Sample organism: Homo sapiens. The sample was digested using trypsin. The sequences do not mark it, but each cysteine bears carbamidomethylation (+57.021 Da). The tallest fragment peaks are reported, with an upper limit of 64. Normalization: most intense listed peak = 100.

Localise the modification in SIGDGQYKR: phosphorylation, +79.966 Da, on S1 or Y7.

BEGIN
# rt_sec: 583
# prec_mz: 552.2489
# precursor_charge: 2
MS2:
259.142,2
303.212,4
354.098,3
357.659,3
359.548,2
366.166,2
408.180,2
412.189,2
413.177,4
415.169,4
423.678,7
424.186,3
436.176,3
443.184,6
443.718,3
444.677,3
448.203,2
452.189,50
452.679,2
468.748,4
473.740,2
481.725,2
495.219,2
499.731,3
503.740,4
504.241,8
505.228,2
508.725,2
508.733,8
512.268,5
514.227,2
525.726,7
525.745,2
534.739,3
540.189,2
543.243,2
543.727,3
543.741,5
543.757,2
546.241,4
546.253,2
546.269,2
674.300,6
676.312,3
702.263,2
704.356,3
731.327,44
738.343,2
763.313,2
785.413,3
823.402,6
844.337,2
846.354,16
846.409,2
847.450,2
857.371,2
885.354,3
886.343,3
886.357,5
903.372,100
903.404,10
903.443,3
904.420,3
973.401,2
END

The modification is assigned to Y7: SIGDGQY(+79.97)KR. y_7++ at 452.189, y_5 at 731.327 and y_7 at 903.372 can be matched with the modification on Y7, but not with it on S1.

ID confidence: 0.99
Peak annotations: 303.212 y_2; 366.166 y_5++; 412.189 b_5-H2O; 415.169 y_6-NH3++; 423.678 y_6++; 443.184 y_7-H2O++; 452.189 y_7++; 499.731 y_8-H2O++; 508.733 y_8++; 543.243 p-H2O++; 543.741 p-NH3++; 546.241 y_3; 674.300 y_4; 731.327 y_5; 846.354 y_6; 885.354 y_7-H2O; 886.343 y_7-NH3; 903.372 y_7